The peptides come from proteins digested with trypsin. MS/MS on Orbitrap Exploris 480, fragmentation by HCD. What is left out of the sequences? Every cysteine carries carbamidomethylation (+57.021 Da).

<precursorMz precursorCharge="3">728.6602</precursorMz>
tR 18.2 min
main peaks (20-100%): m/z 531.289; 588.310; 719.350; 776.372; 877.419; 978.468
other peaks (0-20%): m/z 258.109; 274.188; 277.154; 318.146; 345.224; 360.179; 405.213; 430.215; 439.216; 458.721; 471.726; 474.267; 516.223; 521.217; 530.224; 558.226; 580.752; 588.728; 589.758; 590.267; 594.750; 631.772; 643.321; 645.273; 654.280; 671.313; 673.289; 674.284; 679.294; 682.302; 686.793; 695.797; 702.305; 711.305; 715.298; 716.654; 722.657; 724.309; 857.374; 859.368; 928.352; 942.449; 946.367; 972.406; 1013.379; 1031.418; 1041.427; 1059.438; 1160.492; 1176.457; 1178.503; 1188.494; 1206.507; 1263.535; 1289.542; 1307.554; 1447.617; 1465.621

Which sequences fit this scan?
LYQEHGEDSFTTGMGGEAVR 0.99

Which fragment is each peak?
274.188: y2
345.224: y3
474.267: y4
531.289: y5
588.310: y6
719.350: y7
360.179: y7²⁺
776.372: y8
877.419: y9
439.216: y9²⁺
978.468: y10
277.154: b2
405.213: b3
671.313: b5
857.374: b7
972.406: b8
1059.438: b9
530.224: b9²⁺
1206.507: b10
1307.554: b11
654.280: b11²⁺
1465.621: b13
711.305: b6-NH3
1041.427: b9-H2O
521.217: b9-H2O²⁺
1188.494: b10-H2O
594.750: b10-H2O²⁺
1289.542: b11-H2O
645.273: b11-H2O²⁺
695.797: b12-H2O²⁺
1447.617: b13-H2O
724.309: b13-H2O²⁺
643.321: a5
722.657: precursor-H2O³⁺
258.109: int. QE

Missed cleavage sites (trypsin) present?
The peptide contains none.